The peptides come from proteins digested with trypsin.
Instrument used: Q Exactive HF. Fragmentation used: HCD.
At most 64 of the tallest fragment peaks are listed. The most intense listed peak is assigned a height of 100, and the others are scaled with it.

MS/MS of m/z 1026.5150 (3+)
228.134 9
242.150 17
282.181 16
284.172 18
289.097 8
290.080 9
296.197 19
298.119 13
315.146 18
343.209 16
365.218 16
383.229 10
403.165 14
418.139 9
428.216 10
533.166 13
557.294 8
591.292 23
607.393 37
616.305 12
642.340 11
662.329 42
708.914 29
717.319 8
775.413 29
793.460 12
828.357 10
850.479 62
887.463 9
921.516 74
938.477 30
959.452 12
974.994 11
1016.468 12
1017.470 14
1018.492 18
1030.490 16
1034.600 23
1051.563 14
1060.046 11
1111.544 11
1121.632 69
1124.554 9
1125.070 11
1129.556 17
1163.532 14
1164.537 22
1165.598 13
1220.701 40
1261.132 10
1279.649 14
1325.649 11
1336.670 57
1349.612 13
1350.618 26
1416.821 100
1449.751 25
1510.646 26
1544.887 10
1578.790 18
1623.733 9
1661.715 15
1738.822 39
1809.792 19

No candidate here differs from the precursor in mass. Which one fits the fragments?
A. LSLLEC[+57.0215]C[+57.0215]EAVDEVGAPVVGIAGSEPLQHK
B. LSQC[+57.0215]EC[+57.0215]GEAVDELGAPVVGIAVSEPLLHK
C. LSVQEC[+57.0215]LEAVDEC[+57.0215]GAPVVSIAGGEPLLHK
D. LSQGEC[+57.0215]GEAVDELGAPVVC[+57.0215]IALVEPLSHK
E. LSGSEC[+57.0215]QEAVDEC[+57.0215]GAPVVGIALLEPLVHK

Result: C, LSVQEC[+57.0215]LEAVDEC[+57.0215]GAPVVSIAGGEPLLHK.

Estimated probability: 0.99
Peak identities: 284.172 (y2), 607.393 (y5), 793.460 (y7), 850.479 (y8), 921.516 (y9), 1034.600 (y10), 1121.632 (y11), 1220.701 (y12), 1416.821 (y14), 708.914 (y14++), 1544.887 (y16), 974.994 (y19++), 1060.046 (y21++), 1261.132 (y24++), 1325.649 (y25++), 557.294 (b5), 717.319 (b6), 959.452 (b8), 1030.490 (b9), 1129.556 (b10), 1661.715 (b15), 282.181 (b3-H2O), 1111.544 (b10-H2O), 228.134 (internal VQ), 242.150 (internal IAG), 289.097 (internal C[+57.0215]GA), 290.080 (internal EC[+57.0215]), 296.197 (internal PVV), 383.229 (internal PVVS), 403.165 (internal EC[+57.0215]L), 418.139 (internal QEC[+57.0215])
Probable second peptide in the scan: WQC[+57.0215]ELGNNLYIAGDMLR, 2+, precursor 1026.99. Ions: 315.146 (b2), 591.292 (y5), 662.329 (y6), 775.413 (y7), 938.477 (y8), 1051.563 (y9), 1165.598 (y10), 1279.649 (y11), 1336.670 (y12), 1449.751 (y13), 1578.790 (y14), 1738.822 (y15)